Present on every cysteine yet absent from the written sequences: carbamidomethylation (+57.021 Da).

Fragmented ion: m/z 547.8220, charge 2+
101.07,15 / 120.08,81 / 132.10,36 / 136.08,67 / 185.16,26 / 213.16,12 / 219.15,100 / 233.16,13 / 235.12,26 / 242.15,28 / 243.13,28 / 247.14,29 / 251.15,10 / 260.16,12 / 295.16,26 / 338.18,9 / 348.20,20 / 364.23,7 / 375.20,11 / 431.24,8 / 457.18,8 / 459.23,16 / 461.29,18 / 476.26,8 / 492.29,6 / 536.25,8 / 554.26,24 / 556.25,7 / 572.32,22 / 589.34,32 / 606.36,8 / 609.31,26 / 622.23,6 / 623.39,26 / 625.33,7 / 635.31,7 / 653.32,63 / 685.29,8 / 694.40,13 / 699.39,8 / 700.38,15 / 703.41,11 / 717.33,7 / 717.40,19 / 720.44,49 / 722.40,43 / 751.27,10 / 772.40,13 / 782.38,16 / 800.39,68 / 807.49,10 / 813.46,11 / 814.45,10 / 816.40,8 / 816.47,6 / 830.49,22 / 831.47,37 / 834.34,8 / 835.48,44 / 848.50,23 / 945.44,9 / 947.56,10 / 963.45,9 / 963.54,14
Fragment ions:
immonium Q	101.07
immonium F	120.08
y1	132.10
a2	219.15
int. PH	235.12
y2-H2O	242.15
y2-NH3	243.13
b2	247.14
int. HI	251.15
y2	260.16
int. PHI	348.20
int. HII	364.23
b3	375.20
int. PHII	461.29
int. QPHI	476.26
int. HIIQ	492.29
int. PHIIQ	589.34
y5-NH3	606.36
b5	609.31
y5	623.39
a6	694.40
y6-NH3	703.41
y6	720.44
b6	722.40
a7	807.49
y7-NH3	831.47
b7	835.48
y7	848.50
y8	947.56
b8	963.54
Proposed sequence: FVQPHIIQL
Match confidence: very strong, 99%
Molecular formula: C53H83N13O12; Monoisotopic mass: 1093.6284 Da; Share of listed intensity explained: 58%; Bond coverage: 8 of 8; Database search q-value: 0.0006; Residues whose order the peaks leave open: none

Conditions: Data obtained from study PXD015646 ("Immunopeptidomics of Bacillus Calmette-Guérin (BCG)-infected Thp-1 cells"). The study looks for mycobacterial peptides presented by HLA molecules on THP-1 macrophages infected with BCG, to find new tuberculosis vaccine antigens. HLA class I (W6/32) peptides were eluted from infected cells under several conditions (live or heat-killed BCG, with or without IFN-gamma plus anti-IL10, harvested at 1 or 7 days). Each sample was split into two HPLC fraction pools. The sample: organism: Homo sapiens infected with Mycobacterium bovis BCG; strain: THP-1; material: macrophage-like cells (PMA-differentiated); treatment: infection with BCG-GFP; extract: HLA class I-bound peptides (W6/32 immunoprecipitation); fraction: pooled odd HPLC fractions. There was no protease digestion in this experiment. Which instrument? Orbitrap Fusion Lumos.